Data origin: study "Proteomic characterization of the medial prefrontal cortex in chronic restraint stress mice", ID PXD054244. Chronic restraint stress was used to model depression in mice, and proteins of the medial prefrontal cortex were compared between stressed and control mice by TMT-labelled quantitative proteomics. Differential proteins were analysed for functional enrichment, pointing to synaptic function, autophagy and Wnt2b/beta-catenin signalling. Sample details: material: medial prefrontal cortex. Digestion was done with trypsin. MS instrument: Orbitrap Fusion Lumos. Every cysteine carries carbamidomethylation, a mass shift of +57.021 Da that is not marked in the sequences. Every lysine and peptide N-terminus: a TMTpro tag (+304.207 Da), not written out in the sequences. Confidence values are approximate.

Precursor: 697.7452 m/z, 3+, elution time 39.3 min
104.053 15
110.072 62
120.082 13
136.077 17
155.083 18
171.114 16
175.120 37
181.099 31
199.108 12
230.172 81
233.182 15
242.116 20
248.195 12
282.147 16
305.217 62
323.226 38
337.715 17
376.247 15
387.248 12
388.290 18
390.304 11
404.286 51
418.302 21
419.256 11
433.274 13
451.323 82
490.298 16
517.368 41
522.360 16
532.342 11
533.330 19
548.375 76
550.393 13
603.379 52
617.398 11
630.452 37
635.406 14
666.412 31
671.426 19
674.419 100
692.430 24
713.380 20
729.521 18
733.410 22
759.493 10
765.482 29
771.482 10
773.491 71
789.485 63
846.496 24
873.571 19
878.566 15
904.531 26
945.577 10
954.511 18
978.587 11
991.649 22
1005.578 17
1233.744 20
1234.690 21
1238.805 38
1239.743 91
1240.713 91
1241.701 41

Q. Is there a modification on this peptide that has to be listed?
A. Negative.

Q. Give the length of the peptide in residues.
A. Peptide length = 15 residues.

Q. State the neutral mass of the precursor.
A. 2090.214 Da, from (m/z − 1.00728) × 3.

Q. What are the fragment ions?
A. 674.419 -> b4; 451.323 -> y1; 548.375 -> y2; 773.491 -> b5; 789.485 -> y5; 305.217 -> cleaved tag; 603.379 -> b3; 904.531 -> b6; 692.430 -> y4; 242.116 -> internal-PGS; 1005.578 -> b7; 337.715 -> y4-H2O^2+; 490.298 -> b2; 104.053 -> imm. M; 635.406 -> y3; 433.274 -> b1; 617.398 -> y3-H2O; 771.482 -> y5-H2O

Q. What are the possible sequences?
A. QGIAVMTPTVPGSPK (confidence 0.99)

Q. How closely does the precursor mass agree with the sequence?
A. The theoretical m/z is 697.7424, which gives an error of +4.0 ppm.

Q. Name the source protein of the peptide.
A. SH3 and multiple ankyrin repeat domains protein 2 (Shank2, Q80Z38), residues 444 to 458.

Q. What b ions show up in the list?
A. b1, b2, b3, b4, b5, b6 and b7.

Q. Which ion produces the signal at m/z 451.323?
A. The m/z 451.323 peak is y1, meaning the last residue (K), charge 1+.